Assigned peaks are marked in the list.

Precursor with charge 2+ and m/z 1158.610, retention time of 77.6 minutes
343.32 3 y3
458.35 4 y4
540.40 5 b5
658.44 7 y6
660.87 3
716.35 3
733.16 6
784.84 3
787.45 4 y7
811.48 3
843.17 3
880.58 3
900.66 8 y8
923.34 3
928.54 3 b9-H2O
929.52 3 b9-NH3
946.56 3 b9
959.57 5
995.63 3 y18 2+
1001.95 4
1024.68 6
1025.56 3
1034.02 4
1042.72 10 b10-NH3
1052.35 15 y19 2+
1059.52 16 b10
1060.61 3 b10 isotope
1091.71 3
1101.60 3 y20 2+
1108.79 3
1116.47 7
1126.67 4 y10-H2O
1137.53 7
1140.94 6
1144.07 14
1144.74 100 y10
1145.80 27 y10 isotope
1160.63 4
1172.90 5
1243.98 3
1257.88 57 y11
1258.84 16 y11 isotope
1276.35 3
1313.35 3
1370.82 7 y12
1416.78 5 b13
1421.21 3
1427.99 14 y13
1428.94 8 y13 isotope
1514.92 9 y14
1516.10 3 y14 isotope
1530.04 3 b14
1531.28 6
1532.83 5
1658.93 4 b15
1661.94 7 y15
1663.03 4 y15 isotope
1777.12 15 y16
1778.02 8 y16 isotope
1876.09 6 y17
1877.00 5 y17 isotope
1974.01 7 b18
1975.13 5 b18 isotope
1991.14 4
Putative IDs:
  NVLNVDM[+15.9949]SGILPFLESIDPVK (confidence 0.99)
Calculated monoisotopic mass: 2315.2083 Da
Explained intensity: 77%
Backbone bonds with an ion: 16 of 20

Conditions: Organism(s): Clostridioides difficile 050-P50-2011. Sample conditions: material: cells (cytoplasmic proteome); genotype: wild type; treatment: high iron; dose: 15 µM iron; time: exponential growth phase; medium: Clostridium difficile minimal medium (CDMM). Proteins were proteolysed with trypsin. MS/MS on LTQ Orbitrap Elite, fragmentation by CID. The fragment scans are low resolution (about ±0.5 m/z).